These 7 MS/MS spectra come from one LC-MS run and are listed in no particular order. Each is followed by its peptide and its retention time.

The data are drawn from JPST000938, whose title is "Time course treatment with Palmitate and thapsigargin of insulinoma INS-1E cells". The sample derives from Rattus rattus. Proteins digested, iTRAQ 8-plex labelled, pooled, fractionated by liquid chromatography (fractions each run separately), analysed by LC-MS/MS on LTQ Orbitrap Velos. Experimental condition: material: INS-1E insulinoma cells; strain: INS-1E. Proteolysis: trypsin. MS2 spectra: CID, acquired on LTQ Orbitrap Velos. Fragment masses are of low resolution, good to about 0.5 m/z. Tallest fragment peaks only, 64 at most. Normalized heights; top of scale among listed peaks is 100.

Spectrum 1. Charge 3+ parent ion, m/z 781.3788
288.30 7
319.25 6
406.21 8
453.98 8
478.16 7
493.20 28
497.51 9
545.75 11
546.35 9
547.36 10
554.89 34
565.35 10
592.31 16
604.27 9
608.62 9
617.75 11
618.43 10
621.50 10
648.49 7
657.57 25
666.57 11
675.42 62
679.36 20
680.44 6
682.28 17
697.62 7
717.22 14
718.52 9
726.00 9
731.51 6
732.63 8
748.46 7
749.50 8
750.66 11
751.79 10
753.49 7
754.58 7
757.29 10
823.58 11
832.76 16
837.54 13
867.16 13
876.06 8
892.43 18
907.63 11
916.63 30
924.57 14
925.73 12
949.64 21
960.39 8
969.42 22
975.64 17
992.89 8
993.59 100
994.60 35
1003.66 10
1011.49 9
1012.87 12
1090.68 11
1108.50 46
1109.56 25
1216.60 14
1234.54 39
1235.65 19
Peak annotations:
m/z 319.25: y3
m/z 406.21: y4
m/z 493.20: y5
m/z 592.31: y6
m/z 679.36: y7
m/z 837.54: y9
m/z 924.57: y10
m/z 1011.49: y11
m/z 1108.50: y12
m/z 554.89: y12^2
m/z 675.42: y15^2
m/z 726.00: y16^2
m/z 547.36: b2
m/z 648.49: b3
m/z 892.43: b5
m/z 993.59: b6
m/z 1090.68: b7
m/z 1234.54: b9
m/z 753.49: b12^2
m/z 832.76: b14^2
m/z 876.06: b15^2
m/z 748.46: y8-H2O
m/z 1216.60: b9-H2O
m/z 657.57: b10-H2O^2
m/z 823.58: b14-H2O^2
m/z 867.16: b15-H2O^2
m/z 916.63: b16-H2O^2
m/z 1003.66: b18-H2O^2
m/z 545.75: y12-H2O^2 or b7^2
m/z 666.57: b10^2 or y15-H2O^2
m/z 680.44: y7 13C
m/z 994.60: b6 13C
m/z 1109.56: y12 13C
m/z 1235.65: b9 13C
Best match: [+304.2054]-LETEDTPGSPSSASSVSSGSR (99%)
Retention time: 40.1 min

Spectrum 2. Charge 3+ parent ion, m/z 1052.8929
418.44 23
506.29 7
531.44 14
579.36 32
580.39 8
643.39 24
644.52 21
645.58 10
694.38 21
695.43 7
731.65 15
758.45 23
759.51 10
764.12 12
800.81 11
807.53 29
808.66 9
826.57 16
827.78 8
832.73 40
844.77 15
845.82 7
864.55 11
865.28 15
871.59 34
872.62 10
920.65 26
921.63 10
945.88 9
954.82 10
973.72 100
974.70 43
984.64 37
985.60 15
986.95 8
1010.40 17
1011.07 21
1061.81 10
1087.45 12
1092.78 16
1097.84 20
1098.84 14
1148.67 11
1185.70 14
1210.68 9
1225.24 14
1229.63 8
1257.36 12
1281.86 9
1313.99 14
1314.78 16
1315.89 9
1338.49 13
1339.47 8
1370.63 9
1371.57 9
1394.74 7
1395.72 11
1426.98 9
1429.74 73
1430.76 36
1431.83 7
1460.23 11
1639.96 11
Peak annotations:
m/z 506.29: y4
m/z 643.39: y5
m/z 758.45: y6
m/z 871.59: y7
m/z 984.64: y8
m/z 1097.84: y9
m/z 1210.68: y10
m/z 864.55: y14^2
m/z 986.95: y16^2
m/z 1092.78: y18^2
m/z 1257.36: y21^2
m/z 1313.99: y22^2
m/z 1370.63: y23^2
m/z 418.44: b1
m/z 531.44: b2
m/z 731.65: b4
m/z 844.77: b5
m/z 973.72: b6
m/z 1185.70: b8
m/z 1314.78: b9
m/z 1429.74: b10
m/z 764.12: b11^2
m/z 1639.96: b12
m/z 1087.45: b16^2
m/z 826.57: b5-H2O
m/z 845.82: b5 13C
m/z 872.62: y7 13C
m/z 974.70: b6 13C
m/z 985.60: y8 13C
m/z 1098.84: y9 13C
m/z 1315.89: b9 13C
m/z 1430.76: b10 13C
Best match: [+304.2054]-LILSLEPDEDPLC[+57.0215]M[+15.9949]LLLIDHM[+15.9949]ALR (99%)
Retention time: 92.3 min

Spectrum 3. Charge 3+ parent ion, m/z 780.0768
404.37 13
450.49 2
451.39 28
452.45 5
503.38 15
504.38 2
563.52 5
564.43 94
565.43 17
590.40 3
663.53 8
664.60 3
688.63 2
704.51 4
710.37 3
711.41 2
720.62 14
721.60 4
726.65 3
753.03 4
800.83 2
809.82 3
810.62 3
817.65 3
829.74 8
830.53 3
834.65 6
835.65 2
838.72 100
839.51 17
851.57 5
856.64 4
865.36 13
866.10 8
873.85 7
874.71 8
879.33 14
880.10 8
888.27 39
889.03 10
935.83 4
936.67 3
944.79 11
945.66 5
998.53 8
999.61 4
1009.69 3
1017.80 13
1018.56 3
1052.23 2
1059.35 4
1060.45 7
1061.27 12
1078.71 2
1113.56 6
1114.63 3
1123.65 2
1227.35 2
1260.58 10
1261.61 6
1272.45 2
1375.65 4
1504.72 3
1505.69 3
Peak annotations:
m/z 451.39: y1
m/z 564.43: y2
m/z 663.53: y3
m/z 720.62: y4
m/z 834.65: y5
m/z 1078.71: y7
m/z 404.37: b1
m/z 503.38: b2
m/z 590.40: b3
m/z 704.51: b4
m/z 851.57: b5
m/z 998.53: b6
m/z 1113.56: b7
m/z 1260.58: b8
m/z 1375.65: b9
m/z 688.63: b9^2
m/z 1504.72: b10
m/z 753.03: b10^2
m/z 838.72: b12^2
m/z 888.27: b13^2
m/z 944.79: b14^2
m/z 817.65: y5-NH3
m/z 866.10: y12-H2O^2
m/z 452.45: y1 13C
m/z 504.38: b2 13C
m/z 565.43: y2 13C
m/z 664.60: y3 13C
m/z 721.60: y4 13C
m/z 835.65: y5 13C
m/z 999.61: b6 13C
m/z 1114.63: b7 13C
m/z 1261.61: b8 13C
m/z 1505.69: b10 13C
Best match: [+304.2054]-VVSNFM[+15.9949]DFDENGVLK[+304.2054] (99%)
Retention time: 71.7 min

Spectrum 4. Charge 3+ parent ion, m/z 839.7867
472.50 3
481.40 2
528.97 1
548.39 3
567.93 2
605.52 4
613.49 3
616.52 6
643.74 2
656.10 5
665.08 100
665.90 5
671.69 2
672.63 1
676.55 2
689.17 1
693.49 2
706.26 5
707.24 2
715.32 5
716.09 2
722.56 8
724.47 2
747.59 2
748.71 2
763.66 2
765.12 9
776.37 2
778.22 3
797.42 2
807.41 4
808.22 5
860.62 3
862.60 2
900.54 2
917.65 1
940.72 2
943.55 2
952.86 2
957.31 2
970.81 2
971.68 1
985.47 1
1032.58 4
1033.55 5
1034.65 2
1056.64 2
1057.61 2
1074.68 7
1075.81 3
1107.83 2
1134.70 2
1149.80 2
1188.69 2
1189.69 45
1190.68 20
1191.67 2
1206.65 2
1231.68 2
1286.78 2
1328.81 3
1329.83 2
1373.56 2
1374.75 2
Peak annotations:
m/z 548.39: y2
m/z 605.52: y3
m/z 763.66: y5
m/z 1134.70: y8
m/z 1231.68: y9
m/z 616.52: y9^2
m/z 1328.81: y10
m/z 665.08: y10^2
m/z 722.56: y11^2
m/z 860.62: b5
m/z 1074.68: b7
m/z 1189.69: b8
m/z 1286.78: b9
m/z 1056.64: b7-H2O
m/z 1057.61: b7-H2O 13C
m/z 1075.81: b7 13C
m/z 1190.68: b8 13C
m/z 1329.83: y10 13C
Best match: [+304.2054]-ELAEITLDPPPNC[+57.0215]SAGPK[+304.2054] (99%)
Retention time: 65.0 min

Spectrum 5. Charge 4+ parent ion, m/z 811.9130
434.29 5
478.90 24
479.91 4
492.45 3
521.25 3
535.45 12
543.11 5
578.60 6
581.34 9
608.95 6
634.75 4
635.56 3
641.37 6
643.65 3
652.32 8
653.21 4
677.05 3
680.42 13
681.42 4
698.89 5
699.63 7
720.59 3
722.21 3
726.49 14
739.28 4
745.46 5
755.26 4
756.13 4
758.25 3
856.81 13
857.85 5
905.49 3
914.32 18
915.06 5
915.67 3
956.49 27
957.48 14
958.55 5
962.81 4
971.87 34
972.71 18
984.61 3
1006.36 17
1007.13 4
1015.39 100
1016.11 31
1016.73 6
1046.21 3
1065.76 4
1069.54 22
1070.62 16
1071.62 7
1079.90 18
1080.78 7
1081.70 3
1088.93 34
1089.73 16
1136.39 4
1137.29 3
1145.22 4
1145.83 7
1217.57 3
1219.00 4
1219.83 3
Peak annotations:
m/z 856.81: y12^2
m/z 914.32: y13^2
m/z 971.87: y14^2
m/z 1015.39: y15^2
m/z 1088.93: y16^2
m/z 726.49: y16^3
m/z 1145.22: y17^2
m/z 434.29: b1
m/z 581.34: b2
m/z 680.42: b3
m/z 956.49: b5
m/z 478.90: b5^2
m/z 1069.54: b6
m/z 535.45: b6^2
m/z 1079.90: y16-H2O^2 or y16-NH3^2
m/z 681.42: b3 13C
m/z 957.48: b5 13C
m/z 1070.62: b6 13C
Best match: [+304.2054]-EM[+15.9949]VEM[+15.9949]LFSDDSDLQLATTQK[+304.2054]FR (99%)
Retention time: 74.5 min

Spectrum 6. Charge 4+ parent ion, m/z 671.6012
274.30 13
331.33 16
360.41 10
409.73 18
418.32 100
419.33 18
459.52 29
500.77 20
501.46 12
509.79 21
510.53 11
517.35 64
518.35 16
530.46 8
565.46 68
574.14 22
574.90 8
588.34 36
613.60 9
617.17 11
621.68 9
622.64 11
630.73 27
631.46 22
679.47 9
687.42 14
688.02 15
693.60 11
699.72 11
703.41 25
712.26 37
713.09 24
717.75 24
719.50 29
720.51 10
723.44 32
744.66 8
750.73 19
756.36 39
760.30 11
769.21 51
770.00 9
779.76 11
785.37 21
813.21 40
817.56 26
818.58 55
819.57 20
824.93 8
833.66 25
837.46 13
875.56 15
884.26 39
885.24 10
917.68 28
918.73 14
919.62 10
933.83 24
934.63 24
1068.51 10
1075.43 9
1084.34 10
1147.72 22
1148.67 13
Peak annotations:
m/z 274.30: y2
m/z 331.33: y3
m/z 517.35: y5
m/z 588.34: y6
m/z 703.41: y7
m/z 817.56: y8
m/z 530.46: y11^2
m/z 574.14: y12^2
m/z 687.42: y14^2
m/z 769.21: y15^2
m/z 833.66: y16^2
m/z 884.26: y17^2
m/z 719.50: b4
m/z 818.58: b5
m/z 917.68: b6
m/z 1147.72: b8
m/z 813.21: b12^2
m/z 1084.34: b18^2
m/z 418.32: y4 or b1
m/z 933.83: y18^2 or b15^2
m/z 518.35: y5 13C
m/z 720.51: b4 13C
m/z 819.57: b5 13C
m/z 918.73: b6 13C
m/z 1148.67: b8 13C
Best match: [+304.2054]-LTEAVVTEYLNSGNANDAVSGVR (99%)
Retention time: 77.8 min

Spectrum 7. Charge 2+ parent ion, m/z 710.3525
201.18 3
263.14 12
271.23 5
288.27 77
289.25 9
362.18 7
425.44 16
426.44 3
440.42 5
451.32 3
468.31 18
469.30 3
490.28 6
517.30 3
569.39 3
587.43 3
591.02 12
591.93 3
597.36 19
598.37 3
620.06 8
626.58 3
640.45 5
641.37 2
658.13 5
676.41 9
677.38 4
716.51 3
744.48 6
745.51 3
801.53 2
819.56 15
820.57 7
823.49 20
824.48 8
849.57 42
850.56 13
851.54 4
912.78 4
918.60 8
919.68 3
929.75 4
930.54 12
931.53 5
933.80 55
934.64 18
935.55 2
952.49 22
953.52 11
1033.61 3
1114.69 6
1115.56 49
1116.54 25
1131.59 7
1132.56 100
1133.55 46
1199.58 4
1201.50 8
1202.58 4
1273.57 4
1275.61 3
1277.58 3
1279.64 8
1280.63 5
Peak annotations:
m/z 288.27: y2
m/z 490.28: y4
m/z 676.41: y6
m/z 823.49: y7
m/z 952.49: y8
m/z 468.31: b1
m/z 597.36: b2
m/z 744.48: b3
m/z 801.53: b4
m/z 930.54: b5
m/z 1132.56: b7
m/z 271.23: y2-NH3
m/z 1114.69: b7-H2O
m/z 440.42: a1
m/z 569.39: a2
m/z 716.51: a3
m/z 469.30: b1 13C
m/z 598.37: b2 13C
m/z 677.38: y6 13C
m/z 745.51: b3 13C
m/z 824.48: y7 13C
m/z 931.53: b5 13C
m/z 953.52: y8 13C
m/z 1133.55: b7 13C
Best match: [+304.2054]-YEFGESDLR (99%)
Retention time: 53.9 min